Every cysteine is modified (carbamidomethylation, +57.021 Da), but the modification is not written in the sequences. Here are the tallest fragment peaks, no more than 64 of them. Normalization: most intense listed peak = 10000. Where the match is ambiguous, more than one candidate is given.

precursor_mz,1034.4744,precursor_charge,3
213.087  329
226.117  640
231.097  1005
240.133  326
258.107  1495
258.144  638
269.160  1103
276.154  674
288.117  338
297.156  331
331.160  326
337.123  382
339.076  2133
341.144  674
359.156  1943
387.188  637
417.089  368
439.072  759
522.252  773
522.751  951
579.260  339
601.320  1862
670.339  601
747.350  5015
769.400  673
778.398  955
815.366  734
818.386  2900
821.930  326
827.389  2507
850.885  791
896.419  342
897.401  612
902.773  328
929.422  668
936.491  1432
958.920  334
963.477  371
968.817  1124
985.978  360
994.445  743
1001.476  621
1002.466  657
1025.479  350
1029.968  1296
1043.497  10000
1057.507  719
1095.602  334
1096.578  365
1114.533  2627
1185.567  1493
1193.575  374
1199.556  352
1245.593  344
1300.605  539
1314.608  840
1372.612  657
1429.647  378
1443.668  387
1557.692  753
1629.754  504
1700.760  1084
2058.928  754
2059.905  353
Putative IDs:
* AGETPSEEKKGEGDAATEQ[Deamidated]AAPQAPASSEEK | near certain, 99%
Modified residues: deamidation on Q19
Formula: C126H201N35O56
Calculated mass: 3100.3956 Da
Error: +1.8 ppm
Backbone bonds with an ion: 16 of 30
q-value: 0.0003
Observed mass: 3100.401 Da
Annotated peaks:
- internal-ET-H2O, 213.087
- internal-PQ, 226.117
- internal-ET, 231.097
- internal-AAP, 240.133
- b(3), 258.107
- y(2)-H2O, 258.144
- y(2), 276.154
- internal-GET, 288.117
- internal-APQ, 297.156
- a(4), 331.160
- b(4)-H2O, 341.144
- b(4), 359.156
- y(3)-H2O, 387.188
- y(10)^2, 522.252
- y(10)^2+i, 522.751
- y(5), 579.260
- y(7), 747.350
- y(8), 818.386
- b(9), 929.422
- b(19)^2, 958.920
- b(20)^2, 994.445
- y(10)-H2O, 1025.479
- b(21)^2, 1029.968
- y(10), 1043.497
- b(10), 1057.507
- b(11), 1114.533
- y(12), 1185.567
- b(13), 1300.605
- y(13), 1314.608
- y(14), 1443.668
- b(16), 1557.692
- b(21), 2058.928

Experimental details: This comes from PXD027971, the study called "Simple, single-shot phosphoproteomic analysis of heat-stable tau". Organisms in this study: Macaca mulatta and Rattus norvegicus. The protease used was trypsin. Acquired on Q Exactive.